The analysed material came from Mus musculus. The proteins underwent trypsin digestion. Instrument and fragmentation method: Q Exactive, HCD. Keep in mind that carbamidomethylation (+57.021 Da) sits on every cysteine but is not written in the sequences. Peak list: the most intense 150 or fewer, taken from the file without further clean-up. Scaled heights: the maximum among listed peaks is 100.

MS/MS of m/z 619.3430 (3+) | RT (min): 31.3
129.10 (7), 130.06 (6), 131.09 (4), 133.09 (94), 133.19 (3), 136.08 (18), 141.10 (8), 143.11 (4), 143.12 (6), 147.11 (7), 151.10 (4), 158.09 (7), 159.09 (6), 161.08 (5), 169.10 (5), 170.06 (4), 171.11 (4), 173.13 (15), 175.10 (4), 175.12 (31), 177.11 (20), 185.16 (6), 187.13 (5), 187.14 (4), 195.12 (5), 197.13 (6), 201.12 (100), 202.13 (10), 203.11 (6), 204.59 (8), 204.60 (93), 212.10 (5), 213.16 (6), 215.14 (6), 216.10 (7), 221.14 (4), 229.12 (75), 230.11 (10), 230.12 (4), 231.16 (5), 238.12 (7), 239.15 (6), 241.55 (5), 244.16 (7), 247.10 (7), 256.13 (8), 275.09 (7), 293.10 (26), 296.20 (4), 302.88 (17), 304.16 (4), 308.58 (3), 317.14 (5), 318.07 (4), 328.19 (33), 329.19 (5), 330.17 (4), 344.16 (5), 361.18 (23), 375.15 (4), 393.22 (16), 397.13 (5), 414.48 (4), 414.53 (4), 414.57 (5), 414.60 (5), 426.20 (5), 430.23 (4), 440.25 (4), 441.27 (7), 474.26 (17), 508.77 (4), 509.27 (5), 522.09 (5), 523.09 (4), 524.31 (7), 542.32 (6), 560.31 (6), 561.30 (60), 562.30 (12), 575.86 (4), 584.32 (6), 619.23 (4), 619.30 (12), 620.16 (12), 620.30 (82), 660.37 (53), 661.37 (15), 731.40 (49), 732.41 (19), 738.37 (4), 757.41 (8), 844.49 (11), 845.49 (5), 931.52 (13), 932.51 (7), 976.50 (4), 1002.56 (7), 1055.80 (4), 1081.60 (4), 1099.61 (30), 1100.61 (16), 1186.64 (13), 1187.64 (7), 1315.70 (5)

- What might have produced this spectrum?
  DIVLTQSPASLAVSLGQ[Deamidated]R
Estimated probability: 99%

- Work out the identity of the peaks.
  175.12: y1, 304.16: y2, 361.18: y3, 474.26: y4, 561.30: y5, 660.37: y6, 731.40: y7, 844.49: y8, 931.52: y9, 1002.56: y10, 1099.61: y11, 1186.64: y12, 229.12: b2, 328.19: b3, 441.27: b4, 542.32: b5, 757.41: b7, 158.09: y1-17, 344.16: y3-17, 1081.60: y11-18, 524.31: b5-18, 201.12: a2, 141.10: PA-28 internal, 143.12: AV-28 internal, 169.10: PA internal, 171.11: AV internal, 185.16: IV-28 internal, 187.14: LT-28 internal, 197.13: LT-18 internal, 212.10: TQ-18 internal, 213.16: IV internal, 215.14: LT internal, 216.10: QS internal, 230.11: TQ internal, 238.12: SPA-18 internal, 256.13: SPA internal, 317.14: TQS internal, 430.23: LTQS internal, 440.25: PASLA internal, 202.13: a2 isotope, 230.12: b2 isotope, 329.19: b3 isotope, 562.30: y5 isotope, 661.37: y6 isotope, 732.41: y7 isotope, 845.49: y8 isotope, 1100.61: y11 isotope, 1187.64: y12 isotope

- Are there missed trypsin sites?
  Zero.

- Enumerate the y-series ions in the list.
  y1, y2, y3, y4, y5, y6, y7, y8, y9, y10, y11 and y12.

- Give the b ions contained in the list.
  b2, b3, b4, b5 and b7.

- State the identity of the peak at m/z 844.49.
  At m/z 844.49: y8, corresponding to the last 8 residues (LAVSLGQR), charge 1+.